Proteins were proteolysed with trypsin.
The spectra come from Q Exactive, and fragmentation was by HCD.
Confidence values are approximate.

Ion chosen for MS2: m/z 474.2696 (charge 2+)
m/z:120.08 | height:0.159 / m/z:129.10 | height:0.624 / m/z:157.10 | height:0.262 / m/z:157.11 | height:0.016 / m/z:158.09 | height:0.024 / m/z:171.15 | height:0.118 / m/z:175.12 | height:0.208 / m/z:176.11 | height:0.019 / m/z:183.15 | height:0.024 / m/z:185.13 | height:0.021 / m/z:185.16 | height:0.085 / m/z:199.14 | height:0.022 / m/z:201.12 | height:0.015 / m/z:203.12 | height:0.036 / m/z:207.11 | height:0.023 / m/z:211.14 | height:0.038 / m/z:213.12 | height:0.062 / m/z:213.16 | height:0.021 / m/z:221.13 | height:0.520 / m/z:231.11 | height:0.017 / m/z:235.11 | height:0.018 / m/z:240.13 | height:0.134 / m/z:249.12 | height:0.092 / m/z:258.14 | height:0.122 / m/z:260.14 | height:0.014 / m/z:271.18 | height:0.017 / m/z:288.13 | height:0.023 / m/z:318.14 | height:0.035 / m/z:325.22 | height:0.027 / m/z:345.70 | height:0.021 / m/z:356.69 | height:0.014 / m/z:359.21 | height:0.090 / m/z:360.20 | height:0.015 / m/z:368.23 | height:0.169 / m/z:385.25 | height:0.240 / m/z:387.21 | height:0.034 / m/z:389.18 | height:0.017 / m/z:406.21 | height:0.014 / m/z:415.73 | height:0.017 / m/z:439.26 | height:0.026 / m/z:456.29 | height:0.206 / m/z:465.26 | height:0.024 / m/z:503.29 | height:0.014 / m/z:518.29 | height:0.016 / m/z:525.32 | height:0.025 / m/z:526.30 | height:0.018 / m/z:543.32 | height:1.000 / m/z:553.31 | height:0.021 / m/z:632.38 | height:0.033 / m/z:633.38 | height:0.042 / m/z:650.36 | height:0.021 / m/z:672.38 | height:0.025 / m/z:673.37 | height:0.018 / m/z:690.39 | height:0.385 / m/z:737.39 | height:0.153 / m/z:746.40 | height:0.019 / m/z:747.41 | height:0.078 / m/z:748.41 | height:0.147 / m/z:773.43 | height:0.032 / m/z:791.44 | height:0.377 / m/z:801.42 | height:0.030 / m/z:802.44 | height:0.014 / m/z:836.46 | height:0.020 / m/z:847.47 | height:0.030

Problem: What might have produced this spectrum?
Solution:
- GVTFSAPLR (99%)

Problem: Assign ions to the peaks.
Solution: 175.12 y1, 385.25 y3, 456.29 y4, 543.32 y5, 690.39 y6, 345.70 y6^2, 791.44 y7, 157.10 b2, 258.14 b3, 158.09 y1-NH3, 271.18 y2-NH3, 368.23 y3-NH3, 439.26 y4-NH3, 525.32 y5-H2O, 526.30 y5-NH3, 672.38 y6-H2O, 387.21 y7-H2O^2, 240.13 b3-H2O, 129.10 a2, 465.26 p-H2O^2, 183.15 internal PL-CO, 201.12 internal VT, 207.11 internal FS-CO, 211.14 internal PL, 221.13 internal TF-CO, 231.11 internal TF-H2O, 235.11 internal FS, 249.12 internal TF, 120.08 imm F